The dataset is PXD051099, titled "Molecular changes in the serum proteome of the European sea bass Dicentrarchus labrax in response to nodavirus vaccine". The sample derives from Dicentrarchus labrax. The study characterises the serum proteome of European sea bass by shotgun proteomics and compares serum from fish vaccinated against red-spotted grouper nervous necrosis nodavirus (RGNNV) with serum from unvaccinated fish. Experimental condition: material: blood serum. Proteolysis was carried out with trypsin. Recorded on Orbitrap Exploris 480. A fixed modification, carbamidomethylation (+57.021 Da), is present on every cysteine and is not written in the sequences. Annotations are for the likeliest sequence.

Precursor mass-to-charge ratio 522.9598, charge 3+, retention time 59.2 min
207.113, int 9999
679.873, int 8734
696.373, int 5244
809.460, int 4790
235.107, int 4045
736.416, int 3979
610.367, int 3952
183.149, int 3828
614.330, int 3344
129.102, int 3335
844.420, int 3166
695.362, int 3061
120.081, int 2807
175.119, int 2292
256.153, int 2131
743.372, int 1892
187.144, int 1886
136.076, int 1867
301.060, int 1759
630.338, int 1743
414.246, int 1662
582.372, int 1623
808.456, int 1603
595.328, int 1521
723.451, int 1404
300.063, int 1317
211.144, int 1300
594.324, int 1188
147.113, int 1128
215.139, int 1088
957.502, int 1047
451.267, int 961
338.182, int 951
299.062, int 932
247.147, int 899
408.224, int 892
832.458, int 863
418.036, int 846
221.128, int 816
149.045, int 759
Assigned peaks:
imm. Y 136.08
y1+ 175.12
b5-H2O++ 247.15
b5++ 256.15
y2+ 338.18
b4+ 414.25
y3+ 451.27
a6+ 582.37
b6+ 610.37
y4+ 614.33
b7+ 723.45
y5+ 743.37
y6+ 844.42
y7+ 957.50
Candidate: GRVTPVLTEYLYR (0.99)
Mods: none
Calculated monoisotopic mass: 1565.8566 Da
Bond coverage: 9 of 12
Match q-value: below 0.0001